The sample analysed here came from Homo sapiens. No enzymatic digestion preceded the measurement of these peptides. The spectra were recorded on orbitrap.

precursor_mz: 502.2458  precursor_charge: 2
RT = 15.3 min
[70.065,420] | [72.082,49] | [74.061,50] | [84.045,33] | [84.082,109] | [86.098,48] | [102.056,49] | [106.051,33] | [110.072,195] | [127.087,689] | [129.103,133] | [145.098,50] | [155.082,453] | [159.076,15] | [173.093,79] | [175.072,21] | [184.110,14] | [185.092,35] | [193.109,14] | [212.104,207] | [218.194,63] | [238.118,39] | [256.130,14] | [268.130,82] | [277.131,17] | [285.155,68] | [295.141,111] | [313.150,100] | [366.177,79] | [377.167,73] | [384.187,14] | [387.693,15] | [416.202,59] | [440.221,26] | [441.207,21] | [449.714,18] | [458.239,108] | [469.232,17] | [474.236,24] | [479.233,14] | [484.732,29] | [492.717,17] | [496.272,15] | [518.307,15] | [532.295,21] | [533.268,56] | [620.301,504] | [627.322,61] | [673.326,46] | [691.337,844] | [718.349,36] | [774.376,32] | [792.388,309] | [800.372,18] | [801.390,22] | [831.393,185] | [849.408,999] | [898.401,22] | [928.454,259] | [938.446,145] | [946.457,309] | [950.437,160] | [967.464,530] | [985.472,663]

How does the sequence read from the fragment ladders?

A neutral mass of 1002.477 Da follows from the precursor at m/z 502.2458 with charge 2+.

The y-ion series, read from the C-terminus, with a start of 19.018 (water plus a proton):
y1 106.051: +87.033 = S
y ion 377.167: +271.116 = a gap that may be D + R (this step gives no order)
y ion 533.268: +156.101 = R
y ion 620.301: +87.033 = S
y ion 691.337: +71.036 = A
y ion 792.388: +101.051 = T
y ion 849.408: +57.020 = G
y ion 946.457: +97.049 = P
Last y ion to whole peptide (MH+): 57.03 = G

Take a proton (1.007) as the start and read the b series from the N-terminus:
b2 155.082: +154.075 = a gap that may be G + P (this step gives no order)
b3 212.104: +57.022 = G
b4 313.150: +101.046 = T
b5 384.187: +71.037 = A
b7 627.322: +243.135 = a gap that may be D + K, or R + S (this step gives no order)

So far the sequence reads GPGTASR<gap 271.116>S, with masses in place of the unread parts.

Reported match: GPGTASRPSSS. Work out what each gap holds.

Gap 271.116 -> PSS (271.117)
The whole peptide comes to 1002.473 Da, against 1002.477 measured.

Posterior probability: 99%
Peak labels:
  70.07 imm P
  74.06 imm T
  106.05 y1
  127.09 a2
  145.10 internal TA-CO
  155.08 b2
  159.08 internal GT
  173.09 internal TA
  175.07 y2-H2O
  184.11 a3
  185.09 internal PS
  212.10 b3
  238.12 internal PGT-H2O
  256.13 internal PGT
  285.16 a4
  295.14 b4-H2O
  313.15 b4
  366.18 b5-H2O
  377.17 y4
  384.19 b5
  387.69 y8-H2O(2+)
  416.20 y9-H2O(2+)
  441.21 b10-NH3(2+)
  533.27 y5
  620.30 y6
  627.32 b7
  673.33 y7-H2O
  691.34 y7
  774.38 y8-H2O
  792.39 y8
  831.39 y9-H2O
  849.41 y9
  928.45 y10-H2O
  946.46 y10